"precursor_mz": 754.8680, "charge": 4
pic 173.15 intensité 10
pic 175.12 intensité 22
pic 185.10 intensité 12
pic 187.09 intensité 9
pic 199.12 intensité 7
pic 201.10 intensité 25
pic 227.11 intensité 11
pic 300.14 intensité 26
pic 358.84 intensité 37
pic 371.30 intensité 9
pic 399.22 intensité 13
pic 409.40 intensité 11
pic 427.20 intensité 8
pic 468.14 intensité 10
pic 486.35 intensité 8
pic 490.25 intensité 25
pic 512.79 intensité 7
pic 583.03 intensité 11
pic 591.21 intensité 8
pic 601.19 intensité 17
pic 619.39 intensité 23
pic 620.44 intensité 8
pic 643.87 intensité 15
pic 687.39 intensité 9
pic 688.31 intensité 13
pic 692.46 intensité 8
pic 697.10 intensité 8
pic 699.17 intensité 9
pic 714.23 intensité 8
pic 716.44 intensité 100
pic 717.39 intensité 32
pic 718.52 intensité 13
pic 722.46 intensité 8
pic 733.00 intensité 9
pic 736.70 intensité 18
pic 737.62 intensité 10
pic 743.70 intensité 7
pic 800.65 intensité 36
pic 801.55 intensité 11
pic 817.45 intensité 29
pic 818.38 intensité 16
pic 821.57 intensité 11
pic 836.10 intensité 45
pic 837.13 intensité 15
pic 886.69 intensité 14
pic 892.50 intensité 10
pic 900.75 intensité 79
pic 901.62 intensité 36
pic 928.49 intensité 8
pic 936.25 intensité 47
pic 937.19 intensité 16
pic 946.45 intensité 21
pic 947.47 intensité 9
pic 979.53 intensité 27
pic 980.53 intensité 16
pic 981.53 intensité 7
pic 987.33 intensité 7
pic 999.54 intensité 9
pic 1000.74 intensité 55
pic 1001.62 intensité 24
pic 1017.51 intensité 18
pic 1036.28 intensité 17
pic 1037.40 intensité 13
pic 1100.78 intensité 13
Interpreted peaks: 175.12 (y(1) +R), 490.25 (y(4) +TVD), 619.39 (y(5) +E), 716.44 (y(6) +P), 358.84 (y(6)++), 817.45 (y(7) +T), 409.40 (y(7)++), 946.45 (y(8) +E), 1017.51 (y(9) +A), 185.10 (b(2) +(ac)-AA), 300.14 (b(3) +D), 399.22 (b(4) +V), 486.35 (b(5) +S), 979.53 (b(9)), 643.87 (b(12)++ +PPL), 687.39 (b(13)++ +S), 800.65 (b(15)++ +PE), 836.10 (b(16)++ +A), 900.75 (b(17)++ +E), 936.25 (b(18)++ +A), 1000.74 (b(19)++ +E), 1036.28 (b(20)++ +A), 1100.78 (b(21)++ +E), 928.49 (y(8)-H2O), 999.54 (y(9)-H2O), 620.44 (y(5) 13C), 717.39 (y(6) 13C), 818.38 (y(7) 13C), 947.47 (y(8) 13C), 980.53 (b(9) 13C)
Call: (ac)-AADVSVTHRPPLSPEAEAEAETPETVDR, very high
Calculated mass: 3015.4421 Da | Cleavages seen: 18 of 27 | From protein: Ribonucleoprotein PTB-binding 1 (Raver1, Q9CW46) | Location: 2-29 | Order taken from the database: A1-A2, V6-R9, P10-L12, P14-E15, T25-D27

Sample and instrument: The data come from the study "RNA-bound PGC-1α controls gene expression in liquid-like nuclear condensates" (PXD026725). This one is from Mus musculus. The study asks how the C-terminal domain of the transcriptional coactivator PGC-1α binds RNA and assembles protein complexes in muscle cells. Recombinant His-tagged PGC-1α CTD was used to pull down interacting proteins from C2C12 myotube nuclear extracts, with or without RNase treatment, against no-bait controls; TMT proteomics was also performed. The digestion used trypsin. Fragment m/z values are accurate only to about 0.5.